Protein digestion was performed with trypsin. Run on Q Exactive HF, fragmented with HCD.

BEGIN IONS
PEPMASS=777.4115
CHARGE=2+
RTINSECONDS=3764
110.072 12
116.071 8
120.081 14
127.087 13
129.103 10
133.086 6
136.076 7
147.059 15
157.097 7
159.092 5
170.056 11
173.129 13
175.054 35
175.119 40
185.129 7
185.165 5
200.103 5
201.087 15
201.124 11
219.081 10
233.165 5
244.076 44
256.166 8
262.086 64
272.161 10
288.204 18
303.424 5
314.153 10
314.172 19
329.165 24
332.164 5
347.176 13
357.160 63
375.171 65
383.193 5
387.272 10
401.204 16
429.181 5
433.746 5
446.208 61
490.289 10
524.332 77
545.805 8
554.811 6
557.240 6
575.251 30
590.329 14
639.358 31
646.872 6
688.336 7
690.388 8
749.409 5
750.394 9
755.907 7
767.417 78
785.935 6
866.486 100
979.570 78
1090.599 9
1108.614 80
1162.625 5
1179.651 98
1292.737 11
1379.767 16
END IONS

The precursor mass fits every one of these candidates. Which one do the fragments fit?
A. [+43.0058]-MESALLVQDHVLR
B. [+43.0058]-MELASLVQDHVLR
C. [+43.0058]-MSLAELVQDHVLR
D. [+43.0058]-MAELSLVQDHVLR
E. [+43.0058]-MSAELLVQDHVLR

Option C, [+43.0058]-MSLAELVQDHVLR. Matched fragment ions of the b and y series: 15 for A, 15 for B, 24 for C, 15 for D and 18 for E.

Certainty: probable
Labelled peaks: 110.072 immonium H; 147.059 a1; 173.129 int. SL-CO; 175.054 b1; 175.119 y1; 185.129 int. LA; 201.087 int. AE; 201.124 int. SL; 244.076 b2-H2O; 262.086 b2; 272.161 int. SLA; 288.204 y2; 314.172 int. LAE; 347.176 a3; 357.160 b3-H2O; 375.171 b3; 387.272 y3; 401.204 int. SLAE; 433.746 y7^2; 446.208 b4; 490.289 y8^2; 524.332 y4; 545.805 y9-H2O^2; 554.811 y9^2; 557.240 b5-H2O; 575.251 b5; 590.329 y10^2; 639.358 y5; 646.872 y11^2; 688.336 b6; 690.388 y12^2; 749.409 y6-H2O; 750.394 y6-NH3; 767.417 y6; 866.486 y7; 979.570 y8; 1090.599 y9-H2O; 1108.614 y9; 1162.625 y10-NH3; 1179.651 y10; 1292.737 y11; 1379.767 y12